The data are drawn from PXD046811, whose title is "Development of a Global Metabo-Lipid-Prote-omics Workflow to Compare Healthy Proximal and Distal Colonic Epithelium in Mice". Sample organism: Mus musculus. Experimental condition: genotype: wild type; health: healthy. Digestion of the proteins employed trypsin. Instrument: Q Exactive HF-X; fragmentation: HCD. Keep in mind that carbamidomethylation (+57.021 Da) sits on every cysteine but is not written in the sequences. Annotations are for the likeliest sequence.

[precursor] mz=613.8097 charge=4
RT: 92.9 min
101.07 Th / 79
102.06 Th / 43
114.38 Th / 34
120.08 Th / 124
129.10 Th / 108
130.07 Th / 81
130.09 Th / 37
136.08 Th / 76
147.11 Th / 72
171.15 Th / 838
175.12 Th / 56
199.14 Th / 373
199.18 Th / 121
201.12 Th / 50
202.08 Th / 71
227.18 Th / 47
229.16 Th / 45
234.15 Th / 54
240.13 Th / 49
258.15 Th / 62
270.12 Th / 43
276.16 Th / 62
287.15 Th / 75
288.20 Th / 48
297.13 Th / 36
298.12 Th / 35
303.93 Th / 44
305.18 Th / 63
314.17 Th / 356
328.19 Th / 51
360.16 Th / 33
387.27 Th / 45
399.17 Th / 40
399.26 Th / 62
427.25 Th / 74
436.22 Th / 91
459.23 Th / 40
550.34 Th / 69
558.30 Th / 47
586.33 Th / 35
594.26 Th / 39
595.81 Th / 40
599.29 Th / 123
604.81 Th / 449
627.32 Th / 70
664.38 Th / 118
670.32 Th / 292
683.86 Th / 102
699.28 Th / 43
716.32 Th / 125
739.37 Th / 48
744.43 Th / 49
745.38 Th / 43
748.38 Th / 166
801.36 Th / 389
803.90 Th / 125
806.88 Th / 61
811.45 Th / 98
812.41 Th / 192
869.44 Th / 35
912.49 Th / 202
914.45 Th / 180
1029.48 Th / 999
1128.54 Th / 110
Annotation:
m/z 101.07: imm Q
m/z 102.06: imm E
m/z 120.08: imm F
m/z 129.10: y1-H2O
m/z 130.09: y1-NH3
m/z 147.11: y1
m/z 202.08: b2
m/z 258.15: y2-H2O
m/z 276.16: y2
m/z 627.32: y10++
m/z 683.86: y11++
m/z 716.32: b6
m/z 739.37: y12-H2O++
m/z 748.38: y12++
m/z 803.90: y13-NH3++
m/z 812.41: y13++
Peptide call: SNEKQELQELNDRFANFIEK (90%)
Precursor mass error: +2.7 ppm
Cleavages seen: 8 of 19
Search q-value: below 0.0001
From protein: Peripherin (Prph, P15331)
Location: 99-118
Measured neutral mass: 2451.210 Da
Order not fixed by the main ion series: S1-N2, E3-E6, N11-I18